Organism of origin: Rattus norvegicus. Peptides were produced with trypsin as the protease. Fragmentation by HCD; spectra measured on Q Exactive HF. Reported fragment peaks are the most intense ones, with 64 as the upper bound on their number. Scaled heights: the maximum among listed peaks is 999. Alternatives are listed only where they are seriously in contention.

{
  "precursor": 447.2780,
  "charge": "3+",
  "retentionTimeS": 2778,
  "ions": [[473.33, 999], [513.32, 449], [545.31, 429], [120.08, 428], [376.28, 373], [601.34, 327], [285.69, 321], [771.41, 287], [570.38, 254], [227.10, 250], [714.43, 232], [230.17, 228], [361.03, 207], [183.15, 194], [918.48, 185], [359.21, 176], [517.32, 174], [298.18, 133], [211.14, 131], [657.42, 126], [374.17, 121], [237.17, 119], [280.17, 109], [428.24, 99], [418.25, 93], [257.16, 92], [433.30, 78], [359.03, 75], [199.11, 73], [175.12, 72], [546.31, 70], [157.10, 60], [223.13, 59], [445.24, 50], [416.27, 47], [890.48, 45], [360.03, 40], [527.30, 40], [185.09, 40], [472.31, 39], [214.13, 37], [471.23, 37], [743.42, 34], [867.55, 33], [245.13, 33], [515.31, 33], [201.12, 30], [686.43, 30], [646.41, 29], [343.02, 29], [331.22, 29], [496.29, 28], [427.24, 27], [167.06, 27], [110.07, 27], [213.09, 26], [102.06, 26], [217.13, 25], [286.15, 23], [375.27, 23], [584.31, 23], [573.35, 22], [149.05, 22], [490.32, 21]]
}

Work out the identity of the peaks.
102.06 imm. E; 175.12 y_1; 230.17 intact tag; 257.16 y_4++; 286.15 y_2-NH3; 331.22 a_1; 359.21 b_1; 416.27 y_3; 496.29 y_4-NH3; 513.32 y_4; 573.35 a_3; 601.34 b_3; 686.43 a_4; 714.43 b_4

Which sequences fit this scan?
(+229.16)-ELEIIPLQR [99%]
Likely also present: (+229.16)-ESVPEFPLSPPK(+229.16) [z=4] - 376.28 y_1; 473.33 y_2; 545.31 b_3; 570.38 y_3; 657.42 y_4; 771.41 b_5; 867.55 y_6; 918.48 b_6